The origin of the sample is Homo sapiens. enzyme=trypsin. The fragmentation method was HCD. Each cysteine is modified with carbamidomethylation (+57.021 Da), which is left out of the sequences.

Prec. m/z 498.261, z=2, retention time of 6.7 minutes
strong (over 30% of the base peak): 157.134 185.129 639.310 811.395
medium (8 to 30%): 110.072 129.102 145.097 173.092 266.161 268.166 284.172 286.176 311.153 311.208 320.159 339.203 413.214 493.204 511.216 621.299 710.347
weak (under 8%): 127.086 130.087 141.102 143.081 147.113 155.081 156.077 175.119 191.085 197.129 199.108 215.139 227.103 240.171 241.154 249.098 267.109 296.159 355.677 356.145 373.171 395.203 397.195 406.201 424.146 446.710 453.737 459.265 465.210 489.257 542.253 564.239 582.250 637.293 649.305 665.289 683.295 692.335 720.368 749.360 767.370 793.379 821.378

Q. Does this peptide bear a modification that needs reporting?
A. No, none.

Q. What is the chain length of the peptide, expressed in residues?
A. Residues: 9.

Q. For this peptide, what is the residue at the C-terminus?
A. That is lysine (K).

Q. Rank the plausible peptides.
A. {"ALTAPEEHK": "very strong"}

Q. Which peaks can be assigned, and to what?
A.
  157.13 a2
  639.31 y5
  811.40 y7
  185.13 b2
  268.17 b3-H2O
  710.35 y6
  284.17 y2
  129.10 y1-H2O
  320.16 y5^2
  286.18 b3
  145.10 internal-TA-CO
  110.07 imm(H)
  173.09 internal-TA
  621.30 y5-H2O
  493.20 internal-PEEH
  266.16 y2-H2O
  339.20 b4-H2O
  311.15 y5-H2O^2
  413.21 y3
  395.20 y3-H2O
  147.11 y1
  267.11 internal-EH
  356.15 internal-PEE
  130.09 y1-NH3
  489.26 parent-H2O^2
  227.10 internal-PE
  793.38 y7-H2O
  397.20 y7-H2O^2
  215.14 internal-LT
  155.08 internal-TA-H2O
  355.68 y6^2
  197.13 internal-LT-H2O
  542.25 y4
  692.34 y6-H2O
  453.74 y8-H2O^2
  406.20 y7^2
  199.11 internal-PE-CO
  249.10 internal-EH-H2O

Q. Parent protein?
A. Leucine-rich repeat-containing protein 37A (LRRC37A, A6NMS7), residues 815 to 823 (other genes whose proteins hold it: 2).

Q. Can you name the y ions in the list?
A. y1, y2, y3, y4, y5, y6 and y7.

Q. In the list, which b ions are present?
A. b2 and b3.

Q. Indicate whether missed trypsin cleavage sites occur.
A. The peptide contains none.